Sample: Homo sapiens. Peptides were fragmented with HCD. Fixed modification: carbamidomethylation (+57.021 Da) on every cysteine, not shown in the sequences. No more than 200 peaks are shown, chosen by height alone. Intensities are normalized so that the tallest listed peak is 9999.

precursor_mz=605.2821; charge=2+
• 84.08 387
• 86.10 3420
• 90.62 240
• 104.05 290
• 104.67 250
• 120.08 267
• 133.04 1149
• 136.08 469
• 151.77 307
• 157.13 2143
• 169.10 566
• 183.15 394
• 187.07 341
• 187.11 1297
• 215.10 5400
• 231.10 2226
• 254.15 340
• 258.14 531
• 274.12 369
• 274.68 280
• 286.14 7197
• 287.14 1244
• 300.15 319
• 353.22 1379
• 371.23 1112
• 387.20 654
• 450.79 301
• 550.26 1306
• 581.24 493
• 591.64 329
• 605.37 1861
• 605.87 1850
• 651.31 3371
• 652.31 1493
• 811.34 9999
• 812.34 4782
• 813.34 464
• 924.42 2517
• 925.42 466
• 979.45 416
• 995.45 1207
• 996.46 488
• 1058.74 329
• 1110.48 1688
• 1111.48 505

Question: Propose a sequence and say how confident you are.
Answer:
#1 VDAICTYRPD (99%)

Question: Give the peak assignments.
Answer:
86.10	imm L/I
133.04	imm C(cam)
136.08	imm Y
187.07	internal-DA
187.11	a2
215.10	b2
231.10	y2
258.14	a3
274.12	internal-IC
286.14	b3
287.14	b3 M+1
300.15	internal-DAI
387.20	y3
550.26	y4
581.24	internal-CTYR
651.31	y5
652.31	y5 M+1
811.34	y6
812.34	y6 M+1
813.34	y6 M+2
924.42	y7
925.42	y7 M+1
995.45	y8
996.46	y8 M+1
1110.48	y9
1111.48	y9 M+1

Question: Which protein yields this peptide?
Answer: Mucin-16 (MUC16, Q8WXI7), residues 13547 to 13556.

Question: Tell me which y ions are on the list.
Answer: y2, y3, y4, y5, y6, y7, y8 and y9.